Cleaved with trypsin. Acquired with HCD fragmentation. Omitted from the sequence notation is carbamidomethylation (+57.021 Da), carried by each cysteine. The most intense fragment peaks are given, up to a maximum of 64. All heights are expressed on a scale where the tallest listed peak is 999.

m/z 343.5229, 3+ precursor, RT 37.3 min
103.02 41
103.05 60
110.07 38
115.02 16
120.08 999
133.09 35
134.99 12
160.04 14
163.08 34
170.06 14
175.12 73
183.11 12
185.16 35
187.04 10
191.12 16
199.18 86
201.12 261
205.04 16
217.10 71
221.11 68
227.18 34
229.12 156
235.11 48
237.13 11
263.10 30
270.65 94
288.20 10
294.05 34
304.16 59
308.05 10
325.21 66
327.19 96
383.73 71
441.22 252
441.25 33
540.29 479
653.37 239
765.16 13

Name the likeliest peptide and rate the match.
FDLIVHER
Est. probability: 99%
Next best: none

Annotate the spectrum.
immonium H: 110.07
immonium F: 120.08
y1: 175.12
internal LI-CO: 199.18
internal DL-CO: 201.12
y3^2+: 221.11
internal LI: 227.18
internal DL: 229.12
a2: 235.11
internal VH: 237.13
b2: 263.10
y4^2+: 270.65
y2: 304.16
y5^2+: 327.19
y6^2+: 383.73
y3: 441.22
y7^2+: 441.25
y4: 540.29
y5: 653.37

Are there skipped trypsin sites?
None present.